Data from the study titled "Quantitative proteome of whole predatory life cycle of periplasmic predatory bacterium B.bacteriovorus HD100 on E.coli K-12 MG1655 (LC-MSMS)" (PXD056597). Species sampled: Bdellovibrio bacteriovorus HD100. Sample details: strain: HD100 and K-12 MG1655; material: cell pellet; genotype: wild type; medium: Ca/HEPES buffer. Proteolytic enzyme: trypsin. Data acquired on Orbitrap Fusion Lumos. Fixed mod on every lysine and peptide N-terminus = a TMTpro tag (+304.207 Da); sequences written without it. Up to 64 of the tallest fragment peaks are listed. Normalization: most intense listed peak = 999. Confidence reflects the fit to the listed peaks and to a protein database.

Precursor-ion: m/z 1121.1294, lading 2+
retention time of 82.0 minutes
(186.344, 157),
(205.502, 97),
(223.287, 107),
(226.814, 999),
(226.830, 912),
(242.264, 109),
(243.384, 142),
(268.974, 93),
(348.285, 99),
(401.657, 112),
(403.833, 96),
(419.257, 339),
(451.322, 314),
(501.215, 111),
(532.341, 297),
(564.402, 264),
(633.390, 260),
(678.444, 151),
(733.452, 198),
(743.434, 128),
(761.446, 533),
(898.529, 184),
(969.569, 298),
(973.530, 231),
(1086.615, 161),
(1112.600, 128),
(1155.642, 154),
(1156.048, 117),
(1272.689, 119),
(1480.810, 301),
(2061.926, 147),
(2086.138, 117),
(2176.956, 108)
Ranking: {"NITQPDLWAGYNLK": "high"}
Molecular formula: C91[13C]14H163N21[15N]4O28; Calculated monoisotopic mass: 2240.2450 Da; Backbone bonds with an ion: 11 of 13; Protein: D-Ala-D-Ala carboxypeptidase 3 (S13) family (dacB, Q6MIC0); Measured neutral mass: 2240.244 Da
Peak labels:
b(4): 761.446
b(1): 419.257
y(1): 451.322
y(10): 1480.810
y(6): 969.569
b(2): 532.341
y(2): 564.402
b(3): 633.390
b(6): 973.530
a(4): 733.452
y(5): 898.529
b(7): 1086.615
y(7): 1155.642
y(3): 678.444
b(4)-H2O: 743.434
parent-NH3++: 1112.600
b(8): 1272.689